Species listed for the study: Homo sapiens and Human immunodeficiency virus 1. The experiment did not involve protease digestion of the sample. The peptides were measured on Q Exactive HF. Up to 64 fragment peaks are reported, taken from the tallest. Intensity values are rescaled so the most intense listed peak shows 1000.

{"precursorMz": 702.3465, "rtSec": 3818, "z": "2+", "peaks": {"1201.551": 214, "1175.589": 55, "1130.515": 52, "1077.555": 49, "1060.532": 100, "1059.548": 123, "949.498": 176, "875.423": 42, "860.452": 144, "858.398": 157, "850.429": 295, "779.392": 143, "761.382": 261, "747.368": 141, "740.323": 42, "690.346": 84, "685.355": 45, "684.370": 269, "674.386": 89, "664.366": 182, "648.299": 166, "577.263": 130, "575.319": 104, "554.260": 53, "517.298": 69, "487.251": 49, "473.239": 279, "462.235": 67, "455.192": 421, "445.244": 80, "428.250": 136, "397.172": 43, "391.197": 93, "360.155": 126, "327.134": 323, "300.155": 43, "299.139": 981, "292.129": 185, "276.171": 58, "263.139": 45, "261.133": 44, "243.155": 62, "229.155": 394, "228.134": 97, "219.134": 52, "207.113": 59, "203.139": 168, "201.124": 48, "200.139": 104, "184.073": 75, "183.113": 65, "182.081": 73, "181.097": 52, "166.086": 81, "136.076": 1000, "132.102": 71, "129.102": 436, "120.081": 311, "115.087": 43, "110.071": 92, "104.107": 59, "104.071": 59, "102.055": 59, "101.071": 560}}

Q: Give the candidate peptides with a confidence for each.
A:
- YYQVADFKDALA 0.99

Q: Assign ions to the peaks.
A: Y immonium at 136.08; a2 at 299.14; Q immonium at 101.07; b3 at 455.19; b2 at 327.13; F immonium at 120.08; y8 at 850.43; y7-H2O at 761.38; b10 at 1201.55; internal YQ at 292.13; y6 at 664.37; y9 at 949.50; y2 at 203.14; y7 at 779.39; internal KDAL at 428.25; y10-H2O at 1059.55; internal QV-CO at 200.14; y10-NH3 at 1060.53; internal QV at 228.13; internal YQV at 391.20; y5 at 517.30; internal YQVA at 462.24; internal FK at 276.17; b4 at 554.26; b9 at 1130.52; y10 at 1077.56; internal DAL at 300.16; b6 at 740.32

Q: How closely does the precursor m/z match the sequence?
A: m/z calculated: 702.3457. Resulting error: +1.1 ppm.